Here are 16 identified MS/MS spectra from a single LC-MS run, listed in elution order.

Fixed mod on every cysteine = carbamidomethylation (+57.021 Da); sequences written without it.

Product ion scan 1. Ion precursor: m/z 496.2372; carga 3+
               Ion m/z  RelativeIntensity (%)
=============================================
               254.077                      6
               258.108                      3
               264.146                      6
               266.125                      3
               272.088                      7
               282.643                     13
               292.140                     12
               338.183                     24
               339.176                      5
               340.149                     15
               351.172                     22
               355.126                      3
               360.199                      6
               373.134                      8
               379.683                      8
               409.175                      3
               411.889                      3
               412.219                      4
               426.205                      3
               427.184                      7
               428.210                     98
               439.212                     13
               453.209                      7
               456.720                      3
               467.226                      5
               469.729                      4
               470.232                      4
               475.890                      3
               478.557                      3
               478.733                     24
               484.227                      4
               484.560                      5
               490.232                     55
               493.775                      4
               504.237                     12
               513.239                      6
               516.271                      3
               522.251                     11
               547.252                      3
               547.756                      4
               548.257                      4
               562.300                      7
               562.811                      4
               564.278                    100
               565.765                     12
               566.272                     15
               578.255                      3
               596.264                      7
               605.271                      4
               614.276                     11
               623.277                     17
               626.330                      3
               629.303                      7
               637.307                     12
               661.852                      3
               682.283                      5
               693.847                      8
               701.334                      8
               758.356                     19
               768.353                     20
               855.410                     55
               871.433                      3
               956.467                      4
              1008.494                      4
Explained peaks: 338.18 = y2+, 467.23 = y3+, 564.28 = y4+, 282.64 = y4++, 701.33 = y5+, 351.17 = y5++, 758.36 = y6+, 379.68 = y6++, 855.41 = y7+, 428.21 = y7++, 956.47 = y8+, 478.73 = y8++, 522.25 = y9++, 565.77 = y10++, 623.28 = y11++, 547.25 = y4-NH3+, 469.73 = y8-H2O++, 340.15 = b3-NH3+, 427.18 = b4-NH3+, 614.28 = b6-H2O+, 768.35 = b8-H2O+, 453.21 = b9-H2O++, 490.23 = precursor-H2O+++, 292.14 = int(PGH), 470.23 = y8-H2O++ iso1, 566.27 = y10++ iso1
Call: QLDSSTPGHPEYR 0.99
Modified residues: none | Monoisotopic mass: 1485.6848 Da | Explained intensity: 75% | Precursor neutral mass: 1485.690 Da

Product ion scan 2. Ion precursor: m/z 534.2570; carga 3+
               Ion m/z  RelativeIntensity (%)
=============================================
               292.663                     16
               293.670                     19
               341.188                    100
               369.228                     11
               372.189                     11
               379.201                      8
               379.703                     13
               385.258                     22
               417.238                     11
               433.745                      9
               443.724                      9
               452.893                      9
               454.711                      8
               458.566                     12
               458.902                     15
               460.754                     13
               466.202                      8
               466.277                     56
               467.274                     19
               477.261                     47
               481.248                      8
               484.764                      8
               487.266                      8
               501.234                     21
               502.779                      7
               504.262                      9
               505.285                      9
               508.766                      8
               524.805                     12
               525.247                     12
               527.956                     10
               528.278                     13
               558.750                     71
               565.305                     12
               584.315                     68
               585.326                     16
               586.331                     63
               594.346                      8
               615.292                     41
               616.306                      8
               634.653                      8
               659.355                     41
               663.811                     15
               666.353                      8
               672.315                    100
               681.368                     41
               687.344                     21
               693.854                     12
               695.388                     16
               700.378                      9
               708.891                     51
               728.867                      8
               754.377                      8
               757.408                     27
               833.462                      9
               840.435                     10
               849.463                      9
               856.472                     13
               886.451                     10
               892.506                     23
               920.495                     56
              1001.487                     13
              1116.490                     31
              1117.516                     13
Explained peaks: 586.33 = y5+, 293.67 = y5++, 700.38 = y6+, 757.41 = y7+, 379.20 = y7++, 886.45 = y8+, 443.72 = y8++, 501.23 = y9++, 1116.49 = y10+, 558.75 = y10++, 615.29 = y11++, 672.32 = y12++, 728.87 = y13++, 372.19 = b4+, 663.81 = y12-NH3++
Call: GSINIDDEGNPGERK 0.99
Modified residues: none | Monoisotopic mass: 1599.7489 Da | Explained intensity: 32% | Precursor neutral mass: 1599.749 Da

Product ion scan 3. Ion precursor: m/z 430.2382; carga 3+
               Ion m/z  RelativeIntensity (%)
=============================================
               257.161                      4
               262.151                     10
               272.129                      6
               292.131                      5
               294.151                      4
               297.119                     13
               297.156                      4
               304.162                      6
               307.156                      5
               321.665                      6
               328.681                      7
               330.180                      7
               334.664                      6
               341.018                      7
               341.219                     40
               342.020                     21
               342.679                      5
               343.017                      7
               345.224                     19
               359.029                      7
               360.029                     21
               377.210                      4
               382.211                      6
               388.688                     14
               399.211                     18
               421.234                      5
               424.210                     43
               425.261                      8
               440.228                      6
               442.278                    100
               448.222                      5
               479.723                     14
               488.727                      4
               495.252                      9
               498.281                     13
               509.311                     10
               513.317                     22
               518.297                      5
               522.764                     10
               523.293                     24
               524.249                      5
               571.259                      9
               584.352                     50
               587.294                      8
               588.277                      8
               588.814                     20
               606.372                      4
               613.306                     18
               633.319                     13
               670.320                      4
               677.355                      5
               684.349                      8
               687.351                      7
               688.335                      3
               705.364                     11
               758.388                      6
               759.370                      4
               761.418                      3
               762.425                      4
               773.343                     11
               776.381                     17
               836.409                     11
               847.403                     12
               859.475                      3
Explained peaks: 345.22 = y3+, 442.28 = y4+, 513.32 = y5+, 257.16 = y5++, 584.35 = y6+, 705.36 = b6+, 588.28 = b5-H2O+, 687.35 = b6-H2O+, 688.34 = b6-NH3+, 758.39 = b7-H2O+, 759.37 = b7-NH3+, 448.22 = int(YQGV)
Call: EKYQGVAAPVAR 0.90
Modified residues: none | Monoisotopic mass: 1287.6935 Da | Explained intensity: 31% | Precursor neutral mass: 1287.693 Da
Apparently also in the isolation window: QLAEAYDVHSR/3 at m/z 430.21, with 262.15 = y2+, 399.21 = y3+, 498.28 = y4+, 613.31 = y5+, 847.40 = y7+

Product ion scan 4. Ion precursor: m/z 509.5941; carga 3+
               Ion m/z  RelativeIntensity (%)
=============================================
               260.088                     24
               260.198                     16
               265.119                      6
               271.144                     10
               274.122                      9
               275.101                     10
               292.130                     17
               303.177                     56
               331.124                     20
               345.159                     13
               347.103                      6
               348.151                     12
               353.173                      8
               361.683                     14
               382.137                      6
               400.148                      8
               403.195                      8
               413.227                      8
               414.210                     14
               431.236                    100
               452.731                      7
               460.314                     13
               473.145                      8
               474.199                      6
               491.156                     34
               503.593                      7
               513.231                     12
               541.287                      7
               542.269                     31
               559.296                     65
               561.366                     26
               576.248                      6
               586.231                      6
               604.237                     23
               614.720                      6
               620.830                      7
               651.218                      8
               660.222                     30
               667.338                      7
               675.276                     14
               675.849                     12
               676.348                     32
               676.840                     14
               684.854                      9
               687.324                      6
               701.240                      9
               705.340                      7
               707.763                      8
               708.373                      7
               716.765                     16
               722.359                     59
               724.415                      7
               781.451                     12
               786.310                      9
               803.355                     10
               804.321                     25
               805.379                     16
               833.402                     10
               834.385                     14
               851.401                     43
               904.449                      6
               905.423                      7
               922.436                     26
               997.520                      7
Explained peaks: 260.20 = y2+, 460.31 = y4+, 561.37 = y5+, 724.42 = y6+, 781.45 = y7+, 997.52 = y9+, 620.83 = y11++, 684.85 = y12++, 803.36 = b8+, 675.85 = y12-H2O++, 676.35 = y12-NH3++, 513.23 = b5-NH3+, 576.25 = b11-NH3++, 503.59 = precursor-H2O+++
Call: GTQDKDTGYTTVLK 0.99
Modified residues: none | Monoisotopic mass: 1525.7624 Da | Explained intensity: 17% | Precursor neutral mass: 1525.760 Da
Apparently also in the isolation window: SGDACIAEYQQAGR/3 at m/z 509.23, with 260.09 = b3+, 303.18 = y3+, 331.12 = b4+, 431.24 = y4+, 491.16 = b5+, 559.30 = y5+, 604.24 = b6+, 675.28 = b7+, 722.36 = y6+, 804.32 = b8+, 851.40 = y7+, 922.44 = y8+

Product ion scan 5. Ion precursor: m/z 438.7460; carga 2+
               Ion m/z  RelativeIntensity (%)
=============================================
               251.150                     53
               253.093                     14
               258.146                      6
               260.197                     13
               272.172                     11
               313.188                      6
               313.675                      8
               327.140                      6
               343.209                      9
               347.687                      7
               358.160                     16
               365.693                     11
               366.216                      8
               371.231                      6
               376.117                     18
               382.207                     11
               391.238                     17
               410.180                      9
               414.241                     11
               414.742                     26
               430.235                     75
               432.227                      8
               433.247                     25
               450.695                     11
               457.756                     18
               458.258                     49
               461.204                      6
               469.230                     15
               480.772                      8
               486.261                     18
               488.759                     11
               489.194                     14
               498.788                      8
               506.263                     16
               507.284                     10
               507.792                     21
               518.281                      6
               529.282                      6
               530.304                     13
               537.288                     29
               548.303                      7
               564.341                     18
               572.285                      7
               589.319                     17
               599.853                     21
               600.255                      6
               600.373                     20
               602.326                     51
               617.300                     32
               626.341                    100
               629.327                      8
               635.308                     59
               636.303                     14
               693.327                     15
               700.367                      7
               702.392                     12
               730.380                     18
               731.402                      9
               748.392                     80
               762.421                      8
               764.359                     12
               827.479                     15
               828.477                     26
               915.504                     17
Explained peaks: 260.20 = y2+, 391.24 = y3+, 506.26 = y4+, 635.31 = y5+, 748.39 = y6+, 371.23 = b3+, 486.26 = b4+, 617.30 = b5+, 730.38 = b6+, 365.69 = b6++, 469.23 = b4-NH3+, 458.26 = a4+, 430.24 = precursor-NH3++, 358.16 = int(IED), 376.12 = int(EDM)
Call: KIEDMIK 0.99
Modified residues: none | Monoisotopic mass: 875.4786 Da | Explained intensity: 37% | Precursor neutral mass: 875.477 Da

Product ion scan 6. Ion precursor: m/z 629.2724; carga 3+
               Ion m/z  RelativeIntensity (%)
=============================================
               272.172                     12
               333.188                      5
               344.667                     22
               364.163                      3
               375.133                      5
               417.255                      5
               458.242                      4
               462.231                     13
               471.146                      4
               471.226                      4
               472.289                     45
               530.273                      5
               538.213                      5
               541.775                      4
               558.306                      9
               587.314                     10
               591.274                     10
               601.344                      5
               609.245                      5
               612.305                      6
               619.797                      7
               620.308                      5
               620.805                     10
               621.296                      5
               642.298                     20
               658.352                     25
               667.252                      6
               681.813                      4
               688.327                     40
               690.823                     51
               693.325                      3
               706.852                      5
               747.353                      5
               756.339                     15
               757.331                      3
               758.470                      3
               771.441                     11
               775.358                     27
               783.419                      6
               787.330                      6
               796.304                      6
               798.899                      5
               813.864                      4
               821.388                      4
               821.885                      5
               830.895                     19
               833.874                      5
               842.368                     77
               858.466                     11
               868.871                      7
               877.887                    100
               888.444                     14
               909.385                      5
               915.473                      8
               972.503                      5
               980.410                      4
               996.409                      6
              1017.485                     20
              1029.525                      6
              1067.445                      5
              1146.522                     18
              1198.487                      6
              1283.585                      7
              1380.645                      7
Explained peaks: 333.19 = y3+, 462.23 = y4+, 591.27 = y5+, 688.33 = y6+, 344.67 = y6++, 775.36 = y7+, 888.44 = y8+, 1017.49 = y9+, 1146.52 = y10+, 1283.59 = y11+, 642.30 = y11++, 1380.65 = y12+, 690.82 = y12++, 756.34 = y13++, 813.86 = y14++, 842.37 = y15++, 877.89 = y16++, 375.13 = b4+, 1198.49 = b11+, 681.81 = y12-H2O++, 364.16 = int(PHE), 693.33 = int(PHEELS)
Call: MAGDMPHEELSPEEASR 0.99
Modified residues: none | Monoisotopic mass: 1884.7982 Da | Explained intensity: 60% | Precursor neutral mass: 1884.795 Da

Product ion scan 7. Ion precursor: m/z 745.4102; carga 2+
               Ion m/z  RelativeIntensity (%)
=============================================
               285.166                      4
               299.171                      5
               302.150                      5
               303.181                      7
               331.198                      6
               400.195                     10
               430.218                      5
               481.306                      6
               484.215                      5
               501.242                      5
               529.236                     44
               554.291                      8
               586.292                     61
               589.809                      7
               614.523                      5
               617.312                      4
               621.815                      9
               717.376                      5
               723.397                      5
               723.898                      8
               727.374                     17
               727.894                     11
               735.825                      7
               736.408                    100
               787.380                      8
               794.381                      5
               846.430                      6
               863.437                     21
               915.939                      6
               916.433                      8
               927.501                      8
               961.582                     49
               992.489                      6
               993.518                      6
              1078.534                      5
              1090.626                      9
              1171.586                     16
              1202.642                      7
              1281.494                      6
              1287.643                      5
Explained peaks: 961.58 = y9+, 1090.63 = y10+, 285.17 = b2+, 400.20 = b3+, 529.24 = b4+, 794.38 = b7+, 992.49 = b9+, 481.31 = y4-NH3+, 501.24 = a4+, 736.41 = precursor-H2O++
Call: QRDEPPAPTPIIR 0.90
Modified residues: none | Monoisotopic mass: 1488.8049 Da | Explained intensity: 46% | Precursor neutral mass: 1488.806 Da

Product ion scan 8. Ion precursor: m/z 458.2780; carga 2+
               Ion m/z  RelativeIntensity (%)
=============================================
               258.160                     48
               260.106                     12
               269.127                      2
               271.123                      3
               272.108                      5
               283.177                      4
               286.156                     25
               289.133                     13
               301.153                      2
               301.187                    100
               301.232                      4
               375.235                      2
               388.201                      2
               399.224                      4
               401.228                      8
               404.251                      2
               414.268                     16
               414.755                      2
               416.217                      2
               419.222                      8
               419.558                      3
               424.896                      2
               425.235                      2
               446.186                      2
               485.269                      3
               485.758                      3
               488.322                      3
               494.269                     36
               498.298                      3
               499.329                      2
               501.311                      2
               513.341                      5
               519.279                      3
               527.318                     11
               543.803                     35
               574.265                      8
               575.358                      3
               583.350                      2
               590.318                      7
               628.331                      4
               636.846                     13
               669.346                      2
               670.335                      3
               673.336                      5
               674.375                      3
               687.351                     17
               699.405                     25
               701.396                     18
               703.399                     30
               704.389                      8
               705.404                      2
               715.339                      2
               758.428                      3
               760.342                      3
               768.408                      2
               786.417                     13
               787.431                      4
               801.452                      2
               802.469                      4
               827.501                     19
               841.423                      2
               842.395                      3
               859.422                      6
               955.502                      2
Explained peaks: 404.25 = y4+, 519.28 = y5+, 590.32 = y6+, 703.40 = y7+, 802.47 = y8+
Call: LVLADSVAK 0.90
Modified residues: none | Monoisotopic mass: 914.5437 Da | Explained intensity: 8% | Precursor neutral mass: 914.541 Da
Apparently also in the isolation window: VWVCKGEVLPGK/3 at m/z 457.92, with 286.16 = b2+, 301.19 = y3+, 513.34 = y5+, 699.41 = y7+, 827.50 = y8+, 859.42 = b7+

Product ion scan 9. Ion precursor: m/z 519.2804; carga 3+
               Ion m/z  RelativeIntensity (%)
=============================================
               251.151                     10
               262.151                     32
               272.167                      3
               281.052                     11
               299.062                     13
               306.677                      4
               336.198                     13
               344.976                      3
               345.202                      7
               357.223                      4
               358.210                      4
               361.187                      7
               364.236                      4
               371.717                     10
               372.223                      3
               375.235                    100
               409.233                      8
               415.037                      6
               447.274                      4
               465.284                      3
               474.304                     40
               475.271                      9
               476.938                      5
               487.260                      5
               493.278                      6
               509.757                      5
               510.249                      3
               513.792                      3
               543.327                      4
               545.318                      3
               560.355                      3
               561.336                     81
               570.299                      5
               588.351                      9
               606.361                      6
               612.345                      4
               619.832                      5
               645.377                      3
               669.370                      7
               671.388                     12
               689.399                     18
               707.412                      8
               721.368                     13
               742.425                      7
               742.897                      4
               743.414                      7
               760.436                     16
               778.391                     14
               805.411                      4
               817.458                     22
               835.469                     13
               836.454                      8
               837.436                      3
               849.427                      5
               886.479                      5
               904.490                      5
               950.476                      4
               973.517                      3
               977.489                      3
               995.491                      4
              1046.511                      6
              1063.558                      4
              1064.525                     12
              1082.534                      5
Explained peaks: 262.15 = y2+, 375.24 = y3+, 474.30 = y4+, 561.34 = y5+, 721.37 = y6+, 361.19 = y6++, 778.39 = y7+, 849.43 = y8+, 950.48 = y9+, 1063.56 = y10+, 493.28 = b4+, 606.36 = b5+, 707.41 = b6+, 835.47 = b8+, 995.49 = b9+, 1082.53 = b10+, 357.22 = y3-H2O+, 358.21 = y3-NH3+, 543.33 = y5-H2O+, 272.17 = y5-H2O++, 475.27 = b4-H2O+, 588.35 = b5-H2O+, 689.40 = b6-H2O+, 345.20 = b6-H2O++, 760.44 = b7-H2O+, 817.46 = b8-H2O+, 409.23 = b8-H2O++, 977.49 = b9-H2O+, 1064.53 = b10-H2O+, 465.28 = a4+, 251.15 = int(LH), 364.24 = int(ILH)
Call: EILHLTAGCSVISR 0.99
Modified residues: only the fixed ones | Monoisotopic mass: 1554.8188 Da | Explained intensity: 72% | Precursor neutral mass: 1554.819 Da

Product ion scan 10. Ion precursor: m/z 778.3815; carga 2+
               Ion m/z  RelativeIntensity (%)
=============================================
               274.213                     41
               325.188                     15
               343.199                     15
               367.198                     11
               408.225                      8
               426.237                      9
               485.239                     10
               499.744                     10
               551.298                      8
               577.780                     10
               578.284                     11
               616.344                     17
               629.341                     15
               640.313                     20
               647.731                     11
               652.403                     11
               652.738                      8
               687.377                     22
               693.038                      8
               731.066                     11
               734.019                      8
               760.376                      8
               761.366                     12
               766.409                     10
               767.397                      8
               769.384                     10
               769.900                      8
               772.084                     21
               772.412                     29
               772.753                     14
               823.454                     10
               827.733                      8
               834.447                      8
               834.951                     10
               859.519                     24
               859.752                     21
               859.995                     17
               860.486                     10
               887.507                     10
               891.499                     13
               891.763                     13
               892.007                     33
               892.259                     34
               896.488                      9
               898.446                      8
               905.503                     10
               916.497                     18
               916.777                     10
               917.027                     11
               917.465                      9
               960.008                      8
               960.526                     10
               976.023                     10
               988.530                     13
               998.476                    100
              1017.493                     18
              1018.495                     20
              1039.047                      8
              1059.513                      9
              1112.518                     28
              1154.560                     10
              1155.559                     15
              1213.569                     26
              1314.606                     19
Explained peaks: 367.20 = y3+, 640.31 = y5+, 998.48 = y8+, 499.74 = y8++, 1112.52 = y9+, 1213.57 = y10+, 1314.61 = y11+, 343.20 = b4+, 769.38 = b8+, 325.19 = b4-H2O+, 426.24 = b5-H2O+, 898.45 = b9-H2O+
Call: AAVTTNPNFCLGYK 0.99
Modified residues: only the fixed ones | Monoisotopic mass: 1554.7501 Da | Explained intensity: 28% | Precursor neutral mass: 1554.748 Da
Apparently also in the isolation window: AALTGHLVLSTLHTNDAPGTVSR/3 at m/z 777.75, with 551.30 = b6+, 616.34 = y6+, 687.38 = y7+, 1017.49 = y10+, 1154.56 = y11+

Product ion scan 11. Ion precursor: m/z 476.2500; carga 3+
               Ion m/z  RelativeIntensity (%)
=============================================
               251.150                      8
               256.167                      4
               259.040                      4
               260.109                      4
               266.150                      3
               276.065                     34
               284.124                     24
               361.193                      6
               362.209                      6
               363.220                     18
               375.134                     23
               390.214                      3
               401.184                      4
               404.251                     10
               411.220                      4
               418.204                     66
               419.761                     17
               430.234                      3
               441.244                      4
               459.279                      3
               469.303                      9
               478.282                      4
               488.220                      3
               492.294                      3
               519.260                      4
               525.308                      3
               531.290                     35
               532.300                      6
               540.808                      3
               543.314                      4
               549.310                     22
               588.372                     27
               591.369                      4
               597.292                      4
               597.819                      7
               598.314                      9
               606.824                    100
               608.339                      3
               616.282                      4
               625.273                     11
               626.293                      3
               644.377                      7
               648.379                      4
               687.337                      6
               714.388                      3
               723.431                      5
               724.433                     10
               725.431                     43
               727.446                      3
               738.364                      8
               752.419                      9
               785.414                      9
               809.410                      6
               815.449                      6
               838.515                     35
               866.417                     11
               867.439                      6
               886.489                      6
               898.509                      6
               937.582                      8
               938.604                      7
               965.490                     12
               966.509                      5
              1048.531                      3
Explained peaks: 404.25 = y4+, 588.37 = y6+, 725.43 = y7+, 363.22 = y7++, 838.52 = y8+, 419.76 = y8++, 937.58 = y9+, 549.31 = y10++, 606.82 = y11++, 597.82 = y11-H2O++, 598.31 = y11-NH3++, 251.15 = int(LH), 276.07 = int(DC), 375.13 = int(VDC), 488.22 = int(DCVL)
Call: DVDCVLHLAGVTK 0.99
Modified residues: only the fixed ones | Monoisotopic mass: 1425.7286 Da | Explained intensity: 49% | Precursor neutral mass: 1425.728 Da

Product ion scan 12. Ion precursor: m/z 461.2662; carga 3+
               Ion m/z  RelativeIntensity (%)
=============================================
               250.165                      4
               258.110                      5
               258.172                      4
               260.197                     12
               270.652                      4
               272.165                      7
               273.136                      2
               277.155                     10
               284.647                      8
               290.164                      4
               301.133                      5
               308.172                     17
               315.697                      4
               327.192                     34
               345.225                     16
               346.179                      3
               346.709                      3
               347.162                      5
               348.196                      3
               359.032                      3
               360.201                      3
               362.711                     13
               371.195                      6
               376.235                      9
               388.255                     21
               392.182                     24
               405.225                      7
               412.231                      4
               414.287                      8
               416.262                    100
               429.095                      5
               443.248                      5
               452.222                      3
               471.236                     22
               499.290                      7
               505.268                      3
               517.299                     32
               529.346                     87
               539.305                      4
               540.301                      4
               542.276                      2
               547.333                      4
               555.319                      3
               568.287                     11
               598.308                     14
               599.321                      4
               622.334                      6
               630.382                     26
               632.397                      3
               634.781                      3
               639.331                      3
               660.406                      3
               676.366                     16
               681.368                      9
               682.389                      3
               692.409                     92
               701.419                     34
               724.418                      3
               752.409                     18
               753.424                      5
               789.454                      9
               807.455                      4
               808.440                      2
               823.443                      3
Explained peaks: 260.20 = y2+, 388.26 = y4+, 517.30 = y5+, 630.38 = y6+, 315.70 = y6++, 701.42 = y7+, 308.17 = b3+, 471.24 = b4+, 568.29 = b5+, 284.65 = b5++, 681.37 = b6+, 752.41 = b7+, 499.29 = y5-H2O+, 290.16 = b3-H2O+, 724.42 = a7+, 258.11 = int(EGA), 371.20 = int(ALEG)
Call: GIHYPIALEGALK 0.99
Modified residues: none | Monoisotopic mass: 1380.7765 Da | Explained intensity: 30% | Precursor neutral mass: 1380.777 Da

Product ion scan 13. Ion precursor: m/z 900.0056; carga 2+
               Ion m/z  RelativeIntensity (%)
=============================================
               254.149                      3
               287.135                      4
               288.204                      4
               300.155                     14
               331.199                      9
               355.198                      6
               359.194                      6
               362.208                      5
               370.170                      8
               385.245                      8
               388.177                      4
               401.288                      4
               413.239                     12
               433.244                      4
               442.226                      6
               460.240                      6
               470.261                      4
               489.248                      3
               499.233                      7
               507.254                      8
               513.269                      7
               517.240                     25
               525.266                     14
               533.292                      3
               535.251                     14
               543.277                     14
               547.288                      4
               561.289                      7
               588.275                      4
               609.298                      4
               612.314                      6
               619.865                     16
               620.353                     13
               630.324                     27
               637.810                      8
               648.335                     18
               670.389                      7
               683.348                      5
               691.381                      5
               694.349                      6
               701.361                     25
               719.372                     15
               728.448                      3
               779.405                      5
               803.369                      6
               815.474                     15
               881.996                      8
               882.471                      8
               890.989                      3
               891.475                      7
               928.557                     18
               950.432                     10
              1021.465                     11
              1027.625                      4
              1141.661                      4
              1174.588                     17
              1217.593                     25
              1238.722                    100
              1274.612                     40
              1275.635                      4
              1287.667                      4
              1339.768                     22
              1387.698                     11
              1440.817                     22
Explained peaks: 288.20 = y2+, 401.29 = y3+, 728.45 = y6+, 815.47 = y7+, 928.56 = y8+, 1027.63 = y9+, 1141.66 = y10+, 1238.72 = y11+, 619.87 = y11++, 1339.77 = y12+, 670.39 = y12++, 1440.82 = y13+, 359.19 = b4+, 460.24 = b5+, 561.29 = b6+, 442.23 = b5-H2O+, 543.28 = b6-H2O+, 331.20 = a4+, 533.29 = a6+, 300.16 = int(TTP), 413.24 = int(LTTP)
Call: STGLTTPNVLSQQALIR 0.99
Modified residues: none | Monoisotopic mass: 1797.9949 Da | Explained intensity: 41% | Precursor neutral mass: 1797.997 Da

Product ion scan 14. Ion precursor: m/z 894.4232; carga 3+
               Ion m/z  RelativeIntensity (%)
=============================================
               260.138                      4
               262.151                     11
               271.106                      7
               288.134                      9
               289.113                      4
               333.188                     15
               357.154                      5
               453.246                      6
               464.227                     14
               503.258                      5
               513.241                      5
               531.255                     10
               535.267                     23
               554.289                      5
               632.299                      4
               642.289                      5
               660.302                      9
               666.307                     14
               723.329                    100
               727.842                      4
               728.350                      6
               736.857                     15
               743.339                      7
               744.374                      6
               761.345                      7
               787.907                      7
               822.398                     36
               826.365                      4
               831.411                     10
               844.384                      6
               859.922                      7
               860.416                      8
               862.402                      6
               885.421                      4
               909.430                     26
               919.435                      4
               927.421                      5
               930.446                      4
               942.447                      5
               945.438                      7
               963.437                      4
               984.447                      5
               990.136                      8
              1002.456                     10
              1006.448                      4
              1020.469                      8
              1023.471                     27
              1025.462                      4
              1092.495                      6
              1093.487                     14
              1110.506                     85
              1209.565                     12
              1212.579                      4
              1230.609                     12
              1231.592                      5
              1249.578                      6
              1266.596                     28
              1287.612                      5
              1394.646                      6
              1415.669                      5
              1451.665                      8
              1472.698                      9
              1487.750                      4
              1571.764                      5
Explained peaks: 262.15 = y2+, 333.19 = y3+, 464.23 = y4+, 535.27 = y5+, 666.31 = y6+, 723.33 = y7+, 822.40 = y8+, 909.43 = y9+, 1023.47 = y10+, 1110.51 = y11+, 1209.57 = y12+, 1266.60 = y13+, 1394.65 = y14+, 1451.67 = y15+, 831.41 = y17++, 859.92 = y18++, 288.13 = b2+, 531.26 = b5+, 660.30 = b6+, 761.35 = b7+, 862.40 = b8+, 963.44 = b9+, 1020.47 = b10+, 1230.61 = b12+, 1287.61 = b13+, 1415.67 = b14+, 1472.70 = b15+, 1571.76 = b16+, 1006.45 = y10-NH3+, 1092.50 = y11-H2O+, 1093.49 = y11-NH3+, 1249.58 = y13-NH3+, 357.15 = b3-H2O+, 513.24 = b5-H2O+, 642.29 = b6-H2O+, 743.34 = b7-H2O+, 844.38 = b8-H2O+, 945.44 = b9-H2O+, 1002.46 = b10-H2O+, 1212.58 = b12-H2O+, 260.14 = a2+, 503.26 = a5+, 271.11 = int(SNS-H2O), 289.11 = int(SNS), 453.25 = int(PLGQG)
Call: WTSGVETTTGPLGQGVSNSVGMAMASR 0.98
Modified residues: none | Monoisotopic mass: 2680.2585 Da | Explained intensity: 85% | Precursor neutral mass: 2680.248 Da

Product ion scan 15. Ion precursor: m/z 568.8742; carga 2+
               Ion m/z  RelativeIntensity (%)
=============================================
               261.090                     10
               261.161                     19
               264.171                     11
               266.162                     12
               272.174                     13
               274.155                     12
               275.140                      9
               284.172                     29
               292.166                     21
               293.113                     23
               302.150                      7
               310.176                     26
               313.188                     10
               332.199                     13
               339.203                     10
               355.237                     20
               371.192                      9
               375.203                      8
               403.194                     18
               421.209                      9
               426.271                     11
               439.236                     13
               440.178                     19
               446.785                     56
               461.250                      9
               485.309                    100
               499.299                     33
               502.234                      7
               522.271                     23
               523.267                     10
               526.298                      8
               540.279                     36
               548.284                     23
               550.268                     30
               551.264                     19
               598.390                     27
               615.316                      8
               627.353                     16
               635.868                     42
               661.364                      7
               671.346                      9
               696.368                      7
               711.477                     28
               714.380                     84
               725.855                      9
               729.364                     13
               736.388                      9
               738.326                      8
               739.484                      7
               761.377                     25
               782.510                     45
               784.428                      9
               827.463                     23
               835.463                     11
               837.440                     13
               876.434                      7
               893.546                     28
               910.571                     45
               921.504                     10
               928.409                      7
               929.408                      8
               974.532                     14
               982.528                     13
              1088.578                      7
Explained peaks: 485.31 = y4+, 598.39 = y5+, 711.48 = y6+, 782.51 = y7+, 910.57 = y8+, 355.24 = b3+, 426.27 = b4+, 893.55 = y8-NH3+, 313.19 = int(IQA), 339.20 = int(LPQ)
Call: LIQALLPQLK 0.99
Modified residues: none | Monoisotopic mass: 1135.7329 Da | Explained intensity: 27% | Precursor neutral mass: 1135.734 Da
Apparently also in the isolation window: LQEMLNFISTEIHK/3 at m/z 568.30, with 284.17 = y2+, 371.19 = b3+, 502.23 = b4+, 526.30 = y4+, 615.32 = b5+, 714.38 = y6+, 729.36 = b6+, 827.46 = y7+, 974.53 = y8+, 1088.58 = y9+

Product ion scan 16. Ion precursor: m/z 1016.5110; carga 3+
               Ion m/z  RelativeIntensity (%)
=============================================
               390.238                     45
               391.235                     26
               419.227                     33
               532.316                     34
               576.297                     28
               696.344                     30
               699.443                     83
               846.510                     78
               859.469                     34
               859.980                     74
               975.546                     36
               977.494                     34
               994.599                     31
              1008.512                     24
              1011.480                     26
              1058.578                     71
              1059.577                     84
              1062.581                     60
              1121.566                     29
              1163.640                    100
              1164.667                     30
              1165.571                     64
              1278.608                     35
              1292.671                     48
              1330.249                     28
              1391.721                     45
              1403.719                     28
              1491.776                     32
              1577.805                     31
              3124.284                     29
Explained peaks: 390.24 = y4+, 699.44 = y7+, 846.51 = y8+, 975.55 = y9+, 1062.58 = y10+, 1163.64 = y11+, 1292.67 = y12+, 1491.78 = y14+, 419.23 = b4+, 532.32 = b5+, 1403.72 = y13-NH3+, 391.24 = a4+
Call: LAAYLLDADAQTYFAQETSEFPLVSGVK 0.90
Modified residues: none | Monoisotopic mass: 3046.5175 Da | Explained intensity: 45% | Precursor neutral mass: 3046.511 Da

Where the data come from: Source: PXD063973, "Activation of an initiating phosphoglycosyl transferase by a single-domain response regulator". Origin (species): Myxococcus xanthus DK 1622. The sample: strain: DK1622 background; material: cells. Proteins were digested with trypsin. Spectra from Orbitrap Exploris 480, fragmentation method HCD.